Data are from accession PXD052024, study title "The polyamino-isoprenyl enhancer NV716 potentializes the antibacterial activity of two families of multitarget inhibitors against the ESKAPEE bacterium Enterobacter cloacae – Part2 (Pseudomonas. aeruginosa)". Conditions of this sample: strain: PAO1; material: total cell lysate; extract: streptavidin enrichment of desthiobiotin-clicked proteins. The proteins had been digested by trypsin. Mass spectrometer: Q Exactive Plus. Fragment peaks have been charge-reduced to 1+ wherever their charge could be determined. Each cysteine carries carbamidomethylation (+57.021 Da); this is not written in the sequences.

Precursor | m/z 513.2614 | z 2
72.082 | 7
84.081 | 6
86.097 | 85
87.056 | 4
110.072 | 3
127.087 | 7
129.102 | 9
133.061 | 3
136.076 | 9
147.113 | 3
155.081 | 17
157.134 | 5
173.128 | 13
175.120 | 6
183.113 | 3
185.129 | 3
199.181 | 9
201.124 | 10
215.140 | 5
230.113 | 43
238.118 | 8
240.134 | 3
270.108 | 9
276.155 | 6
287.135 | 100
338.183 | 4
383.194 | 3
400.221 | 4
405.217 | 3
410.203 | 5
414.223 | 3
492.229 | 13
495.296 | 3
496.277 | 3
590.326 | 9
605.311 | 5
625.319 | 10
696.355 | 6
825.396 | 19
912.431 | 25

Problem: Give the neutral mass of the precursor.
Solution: The m/z less the proton mass (1.00728), all multiplied by 2, is 1024.508 Da.

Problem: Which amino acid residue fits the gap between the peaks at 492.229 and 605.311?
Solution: A gap of 113.082 fits leucine or isoleucine (L/I), residue mass 113.084.

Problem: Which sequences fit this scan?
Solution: LSGYISEEK (prob. 99%)

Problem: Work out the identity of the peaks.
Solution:
* 84.081 = imm(K-NH3)
* 86.097 = imm(L/I)
* 129.102 = y1-H2O
* 136.076 = imm(Y)
* 147.113 = y1
* 173.128 = a2
* 183.113 = b2-H2O
* 201.124 = b2
* 240.134 = b3-H2O
* 276.155 = y2
* 492.229 = y4
* 605.311 = y5
* 825.396 = y7
* 912.431 = y8

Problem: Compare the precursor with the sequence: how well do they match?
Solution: A theoretical m/z of 513.2611 puts the error at +0.5 ppm.